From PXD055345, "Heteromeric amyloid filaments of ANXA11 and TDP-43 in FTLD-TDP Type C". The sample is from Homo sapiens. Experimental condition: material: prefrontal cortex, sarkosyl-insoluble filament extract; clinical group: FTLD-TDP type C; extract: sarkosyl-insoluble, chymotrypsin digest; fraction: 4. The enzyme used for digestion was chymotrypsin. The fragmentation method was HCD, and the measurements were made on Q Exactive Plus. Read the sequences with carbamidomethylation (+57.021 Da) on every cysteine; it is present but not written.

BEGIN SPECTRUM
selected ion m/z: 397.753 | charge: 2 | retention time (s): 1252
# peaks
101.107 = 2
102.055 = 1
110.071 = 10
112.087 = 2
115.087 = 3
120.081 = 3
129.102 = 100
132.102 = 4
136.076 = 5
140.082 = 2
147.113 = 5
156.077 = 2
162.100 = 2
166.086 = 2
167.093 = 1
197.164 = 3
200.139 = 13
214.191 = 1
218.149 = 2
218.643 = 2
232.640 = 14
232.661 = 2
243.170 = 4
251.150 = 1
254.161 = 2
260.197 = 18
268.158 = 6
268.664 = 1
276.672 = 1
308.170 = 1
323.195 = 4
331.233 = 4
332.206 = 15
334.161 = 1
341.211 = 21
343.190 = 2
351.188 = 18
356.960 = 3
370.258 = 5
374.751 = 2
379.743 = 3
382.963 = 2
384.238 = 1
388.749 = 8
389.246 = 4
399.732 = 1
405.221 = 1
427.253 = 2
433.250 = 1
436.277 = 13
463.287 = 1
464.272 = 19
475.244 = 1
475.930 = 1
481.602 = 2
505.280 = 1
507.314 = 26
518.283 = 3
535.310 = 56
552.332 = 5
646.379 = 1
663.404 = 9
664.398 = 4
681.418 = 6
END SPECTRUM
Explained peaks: 101.107 = imm(K), 110.071 = imm(H), 112.087 = imm(R-NH3), 132.102 = y1, 200.139 = AK internal, 232.640 = b4++, 243.170 = y2-NH3, 251.150 = HL internal, 260.197 = y2, 268.158 = b5++, 308.170 = GHL internal, 323.195 = a3, 331.233 = y3, 332.206 = b6++, 334.161 = b3-NH3, 351.188 = b3, 388.749 = prec-H2O++, 436.277 = a4, 464.272 = b4, 507.314 = a5, 518.283 = b5-NH3, 535.310 = b5, 646.379 = b6-NH3, 663.404 = b6
Candidate: RGHLAKI
Estimated confidence: high, 95%
Other candidates: none
Mods: none
Molecular formula: C35H63N13O8
Calculated monoisotopic mass: 793.4923 Da
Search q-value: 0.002
Measured neutral mass: 793.491 Da
Cleavage: one end was not made by the enzyme
Residues the ladder does not order: R1-H3